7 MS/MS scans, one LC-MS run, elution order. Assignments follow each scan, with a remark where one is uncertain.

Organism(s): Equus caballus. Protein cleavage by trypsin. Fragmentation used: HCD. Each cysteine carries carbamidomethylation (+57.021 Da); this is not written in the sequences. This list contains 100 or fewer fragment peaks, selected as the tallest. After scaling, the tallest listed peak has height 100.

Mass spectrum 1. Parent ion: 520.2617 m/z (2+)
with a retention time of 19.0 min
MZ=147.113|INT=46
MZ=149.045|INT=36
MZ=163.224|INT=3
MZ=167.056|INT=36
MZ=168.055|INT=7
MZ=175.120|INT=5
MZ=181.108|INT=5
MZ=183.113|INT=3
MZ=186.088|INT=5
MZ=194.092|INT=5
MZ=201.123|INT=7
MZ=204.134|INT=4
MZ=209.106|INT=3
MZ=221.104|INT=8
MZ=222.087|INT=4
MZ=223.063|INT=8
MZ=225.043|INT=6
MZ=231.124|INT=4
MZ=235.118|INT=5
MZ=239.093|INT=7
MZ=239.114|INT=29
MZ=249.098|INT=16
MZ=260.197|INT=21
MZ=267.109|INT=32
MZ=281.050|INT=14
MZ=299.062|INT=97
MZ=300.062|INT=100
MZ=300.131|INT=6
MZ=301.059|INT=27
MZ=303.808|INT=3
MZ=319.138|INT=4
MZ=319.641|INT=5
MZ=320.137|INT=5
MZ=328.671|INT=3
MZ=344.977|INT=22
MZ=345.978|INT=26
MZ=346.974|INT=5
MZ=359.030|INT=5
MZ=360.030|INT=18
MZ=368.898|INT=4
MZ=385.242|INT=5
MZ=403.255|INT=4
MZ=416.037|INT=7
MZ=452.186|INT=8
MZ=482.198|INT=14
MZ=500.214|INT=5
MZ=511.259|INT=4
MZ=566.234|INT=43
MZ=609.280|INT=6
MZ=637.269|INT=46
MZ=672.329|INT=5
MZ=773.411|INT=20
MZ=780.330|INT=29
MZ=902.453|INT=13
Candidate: not identified

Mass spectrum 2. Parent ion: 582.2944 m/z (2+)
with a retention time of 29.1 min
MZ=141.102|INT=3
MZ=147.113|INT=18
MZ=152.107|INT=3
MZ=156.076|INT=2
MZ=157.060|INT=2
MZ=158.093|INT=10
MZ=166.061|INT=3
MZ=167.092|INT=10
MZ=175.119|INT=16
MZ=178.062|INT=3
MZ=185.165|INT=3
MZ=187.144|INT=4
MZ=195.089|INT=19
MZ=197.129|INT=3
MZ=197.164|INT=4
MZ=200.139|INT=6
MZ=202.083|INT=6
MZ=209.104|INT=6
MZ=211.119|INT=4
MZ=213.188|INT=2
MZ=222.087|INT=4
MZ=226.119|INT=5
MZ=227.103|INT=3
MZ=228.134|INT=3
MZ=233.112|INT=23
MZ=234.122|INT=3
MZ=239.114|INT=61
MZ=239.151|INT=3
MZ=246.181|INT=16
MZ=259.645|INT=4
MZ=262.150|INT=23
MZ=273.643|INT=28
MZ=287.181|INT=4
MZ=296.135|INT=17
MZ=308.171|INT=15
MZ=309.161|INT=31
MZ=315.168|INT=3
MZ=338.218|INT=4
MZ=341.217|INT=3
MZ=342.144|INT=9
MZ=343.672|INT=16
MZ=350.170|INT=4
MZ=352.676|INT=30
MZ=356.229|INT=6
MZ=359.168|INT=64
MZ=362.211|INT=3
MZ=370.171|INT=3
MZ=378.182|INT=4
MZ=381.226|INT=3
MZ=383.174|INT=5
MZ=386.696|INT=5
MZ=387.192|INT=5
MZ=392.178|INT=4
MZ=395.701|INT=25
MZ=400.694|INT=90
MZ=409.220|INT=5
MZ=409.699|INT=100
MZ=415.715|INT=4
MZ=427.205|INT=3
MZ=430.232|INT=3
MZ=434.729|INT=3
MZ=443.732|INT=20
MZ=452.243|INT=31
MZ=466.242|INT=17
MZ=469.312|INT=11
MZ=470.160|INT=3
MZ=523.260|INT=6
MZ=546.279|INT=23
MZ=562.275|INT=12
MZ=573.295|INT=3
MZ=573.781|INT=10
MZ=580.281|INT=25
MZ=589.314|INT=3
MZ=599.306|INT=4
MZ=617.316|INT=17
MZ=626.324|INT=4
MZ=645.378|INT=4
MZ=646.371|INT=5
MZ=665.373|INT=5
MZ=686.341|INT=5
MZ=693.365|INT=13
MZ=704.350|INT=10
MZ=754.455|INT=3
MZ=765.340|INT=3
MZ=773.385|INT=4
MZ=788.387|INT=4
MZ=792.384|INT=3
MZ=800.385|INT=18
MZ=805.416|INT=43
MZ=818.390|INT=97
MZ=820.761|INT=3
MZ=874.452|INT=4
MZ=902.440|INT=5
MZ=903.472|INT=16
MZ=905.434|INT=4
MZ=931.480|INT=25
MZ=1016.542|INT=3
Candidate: RSDPAVFESR (low, 55%)
Fragment matches:
158.093 → y1-NH3
175.119 → y1
262.150 → y2
342.144 → b3-NH3
359.168 → b3
573.295 → p-H2O++
573.781 → p-NH3++
626.324 → b6
773.385 → b7
788.387 → y7-NH3
805.416 → y7
902.440 → b8

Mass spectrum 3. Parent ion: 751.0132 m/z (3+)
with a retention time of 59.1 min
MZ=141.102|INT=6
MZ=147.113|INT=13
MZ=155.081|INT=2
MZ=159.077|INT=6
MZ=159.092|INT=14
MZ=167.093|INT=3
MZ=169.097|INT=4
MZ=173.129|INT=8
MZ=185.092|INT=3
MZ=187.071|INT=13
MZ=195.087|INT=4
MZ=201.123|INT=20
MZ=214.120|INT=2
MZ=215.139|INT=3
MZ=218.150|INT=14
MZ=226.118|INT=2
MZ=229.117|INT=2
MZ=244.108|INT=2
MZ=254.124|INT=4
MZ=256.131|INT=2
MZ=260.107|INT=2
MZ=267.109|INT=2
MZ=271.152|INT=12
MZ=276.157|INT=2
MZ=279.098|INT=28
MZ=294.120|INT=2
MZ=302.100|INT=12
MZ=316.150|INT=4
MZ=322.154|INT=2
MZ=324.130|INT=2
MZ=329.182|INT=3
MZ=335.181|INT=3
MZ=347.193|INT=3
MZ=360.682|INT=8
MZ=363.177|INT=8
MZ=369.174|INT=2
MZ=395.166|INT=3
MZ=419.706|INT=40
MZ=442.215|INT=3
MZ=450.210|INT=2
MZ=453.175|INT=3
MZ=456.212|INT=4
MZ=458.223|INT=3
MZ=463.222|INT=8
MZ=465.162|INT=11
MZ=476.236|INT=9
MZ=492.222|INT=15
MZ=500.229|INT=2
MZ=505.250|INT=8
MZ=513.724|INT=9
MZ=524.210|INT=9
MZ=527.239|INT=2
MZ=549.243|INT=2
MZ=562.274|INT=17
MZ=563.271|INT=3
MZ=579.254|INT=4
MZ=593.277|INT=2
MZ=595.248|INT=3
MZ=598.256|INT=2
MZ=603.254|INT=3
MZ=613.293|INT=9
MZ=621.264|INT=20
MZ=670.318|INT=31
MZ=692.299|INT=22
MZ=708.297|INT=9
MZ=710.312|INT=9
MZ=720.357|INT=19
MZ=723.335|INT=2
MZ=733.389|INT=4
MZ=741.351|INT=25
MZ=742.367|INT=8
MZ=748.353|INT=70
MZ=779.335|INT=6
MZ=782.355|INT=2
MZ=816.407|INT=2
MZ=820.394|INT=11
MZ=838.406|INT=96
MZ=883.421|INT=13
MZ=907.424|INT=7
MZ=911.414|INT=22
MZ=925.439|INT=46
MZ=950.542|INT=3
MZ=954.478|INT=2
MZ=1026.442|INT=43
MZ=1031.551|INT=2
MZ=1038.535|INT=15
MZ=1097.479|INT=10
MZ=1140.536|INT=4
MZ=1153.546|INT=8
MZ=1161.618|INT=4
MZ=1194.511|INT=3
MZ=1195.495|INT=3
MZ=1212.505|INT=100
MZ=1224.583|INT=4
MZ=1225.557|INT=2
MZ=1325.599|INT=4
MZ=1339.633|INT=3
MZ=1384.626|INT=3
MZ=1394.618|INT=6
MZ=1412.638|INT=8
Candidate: no peptide assigned

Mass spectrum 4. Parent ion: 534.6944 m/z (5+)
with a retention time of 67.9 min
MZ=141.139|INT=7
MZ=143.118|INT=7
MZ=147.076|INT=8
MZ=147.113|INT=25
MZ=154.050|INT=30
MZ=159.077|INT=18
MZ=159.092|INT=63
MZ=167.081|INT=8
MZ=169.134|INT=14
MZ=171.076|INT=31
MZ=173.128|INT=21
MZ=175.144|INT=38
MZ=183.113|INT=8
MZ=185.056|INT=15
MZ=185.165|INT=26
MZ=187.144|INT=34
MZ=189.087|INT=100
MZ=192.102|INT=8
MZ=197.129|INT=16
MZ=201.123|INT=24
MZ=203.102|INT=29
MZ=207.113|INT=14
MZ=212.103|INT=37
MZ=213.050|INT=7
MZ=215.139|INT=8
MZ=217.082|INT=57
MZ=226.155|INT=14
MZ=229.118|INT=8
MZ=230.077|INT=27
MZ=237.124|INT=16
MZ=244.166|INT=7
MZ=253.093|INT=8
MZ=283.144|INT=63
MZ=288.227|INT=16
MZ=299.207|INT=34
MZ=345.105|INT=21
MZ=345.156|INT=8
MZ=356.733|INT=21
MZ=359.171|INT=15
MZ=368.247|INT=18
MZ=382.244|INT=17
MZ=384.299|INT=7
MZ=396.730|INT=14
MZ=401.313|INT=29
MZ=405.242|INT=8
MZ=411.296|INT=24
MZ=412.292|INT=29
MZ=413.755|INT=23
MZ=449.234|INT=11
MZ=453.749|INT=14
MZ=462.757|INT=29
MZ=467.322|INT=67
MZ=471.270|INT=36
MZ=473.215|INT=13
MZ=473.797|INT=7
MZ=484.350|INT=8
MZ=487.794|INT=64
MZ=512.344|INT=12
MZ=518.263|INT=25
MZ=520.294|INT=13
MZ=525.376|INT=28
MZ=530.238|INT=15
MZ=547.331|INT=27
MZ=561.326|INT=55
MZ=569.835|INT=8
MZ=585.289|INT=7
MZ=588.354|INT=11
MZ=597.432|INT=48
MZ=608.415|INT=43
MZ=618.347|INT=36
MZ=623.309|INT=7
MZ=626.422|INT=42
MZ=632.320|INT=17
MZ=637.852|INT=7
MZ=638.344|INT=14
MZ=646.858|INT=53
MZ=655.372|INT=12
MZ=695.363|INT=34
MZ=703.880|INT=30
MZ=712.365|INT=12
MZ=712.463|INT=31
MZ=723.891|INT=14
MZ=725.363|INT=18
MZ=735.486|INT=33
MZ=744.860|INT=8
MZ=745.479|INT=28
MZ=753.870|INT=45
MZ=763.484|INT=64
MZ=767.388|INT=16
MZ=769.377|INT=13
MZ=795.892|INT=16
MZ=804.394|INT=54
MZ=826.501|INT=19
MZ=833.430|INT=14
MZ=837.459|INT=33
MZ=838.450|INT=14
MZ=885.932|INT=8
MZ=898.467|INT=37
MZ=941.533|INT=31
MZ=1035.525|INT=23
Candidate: no confident match

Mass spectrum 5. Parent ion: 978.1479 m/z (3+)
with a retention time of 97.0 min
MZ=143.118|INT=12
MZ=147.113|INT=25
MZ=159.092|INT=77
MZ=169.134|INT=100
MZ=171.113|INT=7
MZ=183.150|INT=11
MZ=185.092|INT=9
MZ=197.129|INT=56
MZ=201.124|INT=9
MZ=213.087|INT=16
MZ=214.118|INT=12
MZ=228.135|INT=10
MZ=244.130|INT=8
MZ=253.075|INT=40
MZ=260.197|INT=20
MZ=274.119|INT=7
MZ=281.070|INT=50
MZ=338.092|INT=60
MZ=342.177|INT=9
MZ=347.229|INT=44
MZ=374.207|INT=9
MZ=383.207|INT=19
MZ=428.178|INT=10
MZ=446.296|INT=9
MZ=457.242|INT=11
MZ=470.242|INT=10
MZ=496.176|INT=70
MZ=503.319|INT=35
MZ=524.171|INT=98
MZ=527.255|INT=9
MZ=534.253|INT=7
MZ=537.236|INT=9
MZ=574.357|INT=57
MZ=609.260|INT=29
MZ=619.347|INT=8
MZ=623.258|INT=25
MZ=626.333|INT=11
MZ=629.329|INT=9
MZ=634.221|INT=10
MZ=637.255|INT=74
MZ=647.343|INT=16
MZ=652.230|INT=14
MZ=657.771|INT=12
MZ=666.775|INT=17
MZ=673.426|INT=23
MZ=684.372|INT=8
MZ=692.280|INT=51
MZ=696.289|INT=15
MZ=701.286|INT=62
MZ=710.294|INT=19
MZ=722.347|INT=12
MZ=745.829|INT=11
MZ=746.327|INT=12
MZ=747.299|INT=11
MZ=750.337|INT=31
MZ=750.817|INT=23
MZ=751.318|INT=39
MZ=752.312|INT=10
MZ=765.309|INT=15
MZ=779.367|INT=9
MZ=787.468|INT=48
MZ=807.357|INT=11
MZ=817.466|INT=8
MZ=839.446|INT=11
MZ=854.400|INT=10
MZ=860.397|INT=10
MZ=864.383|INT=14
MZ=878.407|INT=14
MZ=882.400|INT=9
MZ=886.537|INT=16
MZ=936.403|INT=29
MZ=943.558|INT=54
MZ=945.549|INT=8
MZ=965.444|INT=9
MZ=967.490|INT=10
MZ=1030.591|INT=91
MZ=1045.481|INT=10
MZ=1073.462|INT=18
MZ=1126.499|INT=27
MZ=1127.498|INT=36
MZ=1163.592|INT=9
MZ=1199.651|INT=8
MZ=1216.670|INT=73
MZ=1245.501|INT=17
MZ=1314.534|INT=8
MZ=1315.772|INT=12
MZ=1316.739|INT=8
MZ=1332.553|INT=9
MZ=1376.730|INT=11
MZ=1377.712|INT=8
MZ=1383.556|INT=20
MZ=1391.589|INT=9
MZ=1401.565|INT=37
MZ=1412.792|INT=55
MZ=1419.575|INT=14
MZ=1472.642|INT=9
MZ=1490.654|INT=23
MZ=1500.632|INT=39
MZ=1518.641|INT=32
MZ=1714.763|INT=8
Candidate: no reliable match

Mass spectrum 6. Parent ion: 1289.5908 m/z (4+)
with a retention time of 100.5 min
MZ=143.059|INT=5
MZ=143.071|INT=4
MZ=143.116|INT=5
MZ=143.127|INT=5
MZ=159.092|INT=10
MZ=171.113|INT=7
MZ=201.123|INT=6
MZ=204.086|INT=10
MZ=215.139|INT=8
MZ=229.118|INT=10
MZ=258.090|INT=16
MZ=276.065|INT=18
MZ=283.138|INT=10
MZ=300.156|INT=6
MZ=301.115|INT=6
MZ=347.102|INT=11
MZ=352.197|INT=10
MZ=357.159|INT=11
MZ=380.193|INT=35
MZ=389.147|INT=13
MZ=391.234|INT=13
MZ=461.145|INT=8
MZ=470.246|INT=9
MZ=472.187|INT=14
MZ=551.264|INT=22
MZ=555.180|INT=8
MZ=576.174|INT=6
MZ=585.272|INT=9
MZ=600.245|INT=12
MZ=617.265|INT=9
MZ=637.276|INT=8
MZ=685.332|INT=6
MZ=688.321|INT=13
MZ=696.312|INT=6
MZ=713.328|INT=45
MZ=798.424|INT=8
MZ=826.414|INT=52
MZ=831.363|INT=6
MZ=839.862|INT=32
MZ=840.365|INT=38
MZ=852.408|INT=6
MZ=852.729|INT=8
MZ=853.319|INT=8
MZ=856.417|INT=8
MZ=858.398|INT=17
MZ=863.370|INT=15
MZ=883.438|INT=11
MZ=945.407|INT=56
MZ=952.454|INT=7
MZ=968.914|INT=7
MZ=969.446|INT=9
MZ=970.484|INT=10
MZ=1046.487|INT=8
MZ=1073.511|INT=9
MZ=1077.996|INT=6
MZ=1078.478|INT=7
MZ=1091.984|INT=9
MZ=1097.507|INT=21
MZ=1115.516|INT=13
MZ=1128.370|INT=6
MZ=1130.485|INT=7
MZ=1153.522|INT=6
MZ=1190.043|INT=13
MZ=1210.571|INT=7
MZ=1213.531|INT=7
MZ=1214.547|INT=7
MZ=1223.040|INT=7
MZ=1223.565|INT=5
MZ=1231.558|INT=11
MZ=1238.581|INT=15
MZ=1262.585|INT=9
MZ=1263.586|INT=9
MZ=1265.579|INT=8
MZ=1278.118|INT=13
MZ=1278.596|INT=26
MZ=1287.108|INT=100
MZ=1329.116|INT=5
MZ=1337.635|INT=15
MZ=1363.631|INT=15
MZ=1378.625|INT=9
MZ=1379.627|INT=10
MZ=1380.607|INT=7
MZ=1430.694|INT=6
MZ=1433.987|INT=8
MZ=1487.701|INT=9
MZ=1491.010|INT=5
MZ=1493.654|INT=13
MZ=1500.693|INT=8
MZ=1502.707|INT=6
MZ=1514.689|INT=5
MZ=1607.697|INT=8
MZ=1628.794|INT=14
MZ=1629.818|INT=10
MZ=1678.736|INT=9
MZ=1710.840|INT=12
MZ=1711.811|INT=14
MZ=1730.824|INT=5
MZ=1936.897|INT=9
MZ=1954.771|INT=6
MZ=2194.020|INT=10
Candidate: unknown

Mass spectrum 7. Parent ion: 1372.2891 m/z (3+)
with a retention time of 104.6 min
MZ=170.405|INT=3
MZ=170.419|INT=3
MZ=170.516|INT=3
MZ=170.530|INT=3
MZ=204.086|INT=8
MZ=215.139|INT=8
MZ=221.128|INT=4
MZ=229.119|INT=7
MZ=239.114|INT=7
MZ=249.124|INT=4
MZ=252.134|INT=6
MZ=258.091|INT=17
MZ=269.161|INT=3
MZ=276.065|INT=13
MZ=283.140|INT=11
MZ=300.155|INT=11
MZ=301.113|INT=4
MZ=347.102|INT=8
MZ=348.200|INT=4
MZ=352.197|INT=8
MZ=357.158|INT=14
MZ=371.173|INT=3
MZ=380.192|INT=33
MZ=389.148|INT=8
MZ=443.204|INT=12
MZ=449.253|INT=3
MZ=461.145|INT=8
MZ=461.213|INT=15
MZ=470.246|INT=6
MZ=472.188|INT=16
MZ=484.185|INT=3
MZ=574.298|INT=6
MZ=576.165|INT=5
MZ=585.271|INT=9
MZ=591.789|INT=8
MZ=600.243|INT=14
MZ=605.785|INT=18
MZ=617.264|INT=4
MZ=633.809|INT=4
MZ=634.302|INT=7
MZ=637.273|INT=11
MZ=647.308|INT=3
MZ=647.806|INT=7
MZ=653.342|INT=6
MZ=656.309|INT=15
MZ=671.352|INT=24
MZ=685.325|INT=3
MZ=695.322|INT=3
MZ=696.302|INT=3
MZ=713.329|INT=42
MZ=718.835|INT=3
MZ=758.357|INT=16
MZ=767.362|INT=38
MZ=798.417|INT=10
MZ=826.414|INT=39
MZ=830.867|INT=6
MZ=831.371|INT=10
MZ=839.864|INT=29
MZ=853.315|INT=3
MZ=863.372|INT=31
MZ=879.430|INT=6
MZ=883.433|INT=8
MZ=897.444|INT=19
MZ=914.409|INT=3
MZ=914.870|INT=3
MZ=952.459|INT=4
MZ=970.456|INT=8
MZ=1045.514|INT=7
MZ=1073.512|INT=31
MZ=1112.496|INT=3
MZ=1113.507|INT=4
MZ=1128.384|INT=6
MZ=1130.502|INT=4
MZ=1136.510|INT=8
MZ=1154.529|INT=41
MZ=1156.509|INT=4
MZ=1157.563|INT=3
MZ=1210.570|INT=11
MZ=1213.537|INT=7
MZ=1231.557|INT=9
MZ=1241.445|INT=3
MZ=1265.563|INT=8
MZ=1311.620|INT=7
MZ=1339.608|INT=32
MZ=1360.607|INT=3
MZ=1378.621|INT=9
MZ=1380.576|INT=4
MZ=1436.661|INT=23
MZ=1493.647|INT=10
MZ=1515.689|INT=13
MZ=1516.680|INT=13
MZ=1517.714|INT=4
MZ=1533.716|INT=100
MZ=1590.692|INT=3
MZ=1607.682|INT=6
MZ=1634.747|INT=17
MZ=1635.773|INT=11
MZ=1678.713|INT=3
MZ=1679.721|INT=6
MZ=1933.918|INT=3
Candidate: none found